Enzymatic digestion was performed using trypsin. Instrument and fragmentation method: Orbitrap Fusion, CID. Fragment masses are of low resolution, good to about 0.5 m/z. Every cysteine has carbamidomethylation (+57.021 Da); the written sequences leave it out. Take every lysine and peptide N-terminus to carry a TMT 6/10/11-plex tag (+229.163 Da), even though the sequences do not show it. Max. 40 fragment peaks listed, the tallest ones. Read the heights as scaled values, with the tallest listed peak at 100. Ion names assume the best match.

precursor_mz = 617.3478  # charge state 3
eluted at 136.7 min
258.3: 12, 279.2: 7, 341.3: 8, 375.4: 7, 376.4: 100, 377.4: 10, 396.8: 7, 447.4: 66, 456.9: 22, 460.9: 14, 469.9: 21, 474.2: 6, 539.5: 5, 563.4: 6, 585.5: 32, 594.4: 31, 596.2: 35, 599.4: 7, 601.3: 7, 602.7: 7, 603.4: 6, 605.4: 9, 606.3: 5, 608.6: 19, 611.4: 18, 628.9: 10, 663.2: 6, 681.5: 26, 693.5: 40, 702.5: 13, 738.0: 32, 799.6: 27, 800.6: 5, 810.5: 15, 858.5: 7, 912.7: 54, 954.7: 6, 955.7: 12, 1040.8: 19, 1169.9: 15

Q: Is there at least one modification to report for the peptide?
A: Affirmative: oxidation on M10.

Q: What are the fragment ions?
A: 376.4 -> y1; 447.4 -> y2; 594.4 -> y3; 681.5 -> y4; 341.3 -> y4++; 810.5 -> y5; 469.9 -> y6++; 799.6 -> b5; 912.7 -> b6; 456.9 -> b6++; 1040.8 -> b7; 1169.9 -> b8; 585.5 -> b8++; 628.9 -> b9++; 702.5 -> b10++; 738.0 -> b11++; 460.9 -> y6-H2O++; 693.5 -> b10-H2O++; 611.4 -> precursor-H2O+++; 377.4 -> y1 13C; 800.6 -> b5 13C

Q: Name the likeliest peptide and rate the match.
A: LVEDLIQESM(+15.99)AK
Match probability: 0.99

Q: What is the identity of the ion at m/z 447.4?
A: m/z 447.4 is y2: the last 2 residues (AK), charge 1+.

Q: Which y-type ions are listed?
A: y1, y2, y3, y4, y5 and y6.

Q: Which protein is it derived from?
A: DnaJ homolog subfamily C member 28 (Dnajc28, Q8VCE1), residues 203 to 214.

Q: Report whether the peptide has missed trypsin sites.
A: Zero missed sites.